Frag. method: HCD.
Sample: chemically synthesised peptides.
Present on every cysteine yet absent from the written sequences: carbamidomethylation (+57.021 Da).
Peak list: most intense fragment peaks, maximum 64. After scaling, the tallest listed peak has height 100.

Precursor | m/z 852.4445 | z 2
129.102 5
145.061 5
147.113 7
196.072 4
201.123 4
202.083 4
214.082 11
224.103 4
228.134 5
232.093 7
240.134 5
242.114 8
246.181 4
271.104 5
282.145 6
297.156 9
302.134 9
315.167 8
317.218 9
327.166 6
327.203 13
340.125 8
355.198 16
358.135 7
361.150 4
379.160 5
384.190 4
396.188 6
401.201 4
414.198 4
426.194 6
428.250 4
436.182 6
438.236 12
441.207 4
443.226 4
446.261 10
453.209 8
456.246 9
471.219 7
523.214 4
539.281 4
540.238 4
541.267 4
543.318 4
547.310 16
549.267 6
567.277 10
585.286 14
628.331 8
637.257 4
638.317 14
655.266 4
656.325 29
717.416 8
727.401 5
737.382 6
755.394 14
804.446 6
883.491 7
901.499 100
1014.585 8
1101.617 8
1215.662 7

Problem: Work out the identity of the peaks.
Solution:
147.113,y1 +K
246.181,y2 +V
317.218,y3 +A
446.261,y4 +E
547.310,y5 +T
717.416,y7 +GL
804.446,y8 +S
901.499,y9 +P
1014.585,y10 +I
1101.617,y11 +S
1215.662,y12 +N
145.061,b2 +GS
232.093,b3 +S
129.102,y1-H2O
428.250,y4-H2O
883.491,y9-H2O
214.082,b3-H2O
271.104,b4-H2O
358.135,b5-H2O
471.219,b6-H2O
201.123,internal SL
202.083,internal NS
224.103,internal PSG-H2O
228.134,internal LN
242.114,internal PSG
297.156,internal SLN-H2O
302.134,internal TEA
315.167,internal SLN
355.198,internal IPSG
401.201,internal GLTE
456.246,internal PSGLT
585.286,internal PSGLTE

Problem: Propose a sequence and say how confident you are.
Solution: GSSGSLNSIPSGLTEAVK (high)